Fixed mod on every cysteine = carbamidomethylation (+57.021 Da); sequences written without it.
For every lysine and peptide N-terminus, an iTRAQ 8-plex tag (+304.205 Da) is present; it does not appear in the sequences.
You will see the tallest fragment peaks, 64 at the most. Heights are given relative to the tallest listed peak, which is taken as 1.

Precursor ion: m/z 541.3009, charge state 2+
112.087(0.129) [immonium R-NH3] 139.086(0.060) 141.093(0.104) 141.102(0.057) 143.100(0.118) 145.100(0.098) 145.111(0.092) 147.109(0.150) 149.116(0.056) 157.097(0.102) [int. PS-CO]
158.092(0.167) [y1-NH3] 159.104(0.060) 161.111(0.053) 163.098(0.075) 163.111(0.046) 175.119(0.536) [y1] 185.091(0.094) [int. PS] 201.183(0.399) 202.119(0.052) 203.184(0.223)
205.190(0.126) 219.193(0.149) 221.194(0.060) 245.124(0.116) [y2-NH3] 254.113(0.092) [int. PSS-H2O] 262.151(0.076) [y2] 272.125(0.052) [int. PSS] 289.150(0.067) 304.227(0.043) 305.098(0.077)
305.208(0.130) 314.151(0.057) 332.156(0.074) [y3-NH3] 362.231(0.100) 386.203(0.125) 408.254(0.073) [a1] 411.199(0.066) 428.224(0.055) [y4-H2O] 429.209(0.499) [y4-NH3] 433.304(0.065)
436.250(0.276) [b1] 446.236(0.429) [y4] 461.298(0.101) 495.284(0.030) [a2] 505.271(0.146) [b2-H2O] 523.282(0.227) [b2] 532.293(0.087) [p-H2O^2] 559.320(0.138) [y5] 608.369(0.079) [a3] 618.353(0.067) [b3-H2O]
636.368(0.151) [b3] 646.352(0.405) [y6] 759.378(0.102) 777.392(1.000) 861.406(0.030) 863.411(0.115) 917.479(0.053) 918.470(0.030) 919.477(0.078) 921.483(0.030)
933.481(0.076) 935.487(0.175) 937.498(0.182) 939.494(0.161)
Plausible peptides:
- MSLPSSR (95%)
PTMs: only the fixed ones
Monoisotopic mass: 1080.5904 Da
Explained intensity: 46%
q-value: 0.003
Precursor neutral mass: 1080.587 Da
Order not fixed by the main ion series: P4-S5

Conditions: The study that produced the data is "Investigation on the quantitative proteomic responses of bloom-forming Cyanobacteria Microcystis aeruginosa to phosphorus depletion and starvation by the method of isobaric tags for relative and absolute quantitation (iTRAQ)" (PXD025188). The origin of the sample is Microcystis aeruginosa. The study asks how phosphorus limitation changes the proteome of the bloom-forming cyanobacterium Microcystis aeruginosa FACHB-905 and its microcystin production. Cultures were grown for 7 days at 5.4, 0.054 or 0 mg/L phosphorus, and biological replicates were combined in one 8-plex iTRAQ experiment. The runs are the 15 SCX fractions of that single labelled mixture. Conditions of this sample: strain: FACHB-905; material: cells; medium: BG-11 with varied phosphorus; time: 7 days; mixed conditions: phosphorus 5.4 mg/L (2 replicates), 0.054 mg/L (3 replicates), 0 mg/L (3 replicates); fraction: SCX fraction 6. The proteins were cleaved with trypsin. The measurements used Q Exactive HF as the mass spectrometer and HCD for fragmentation.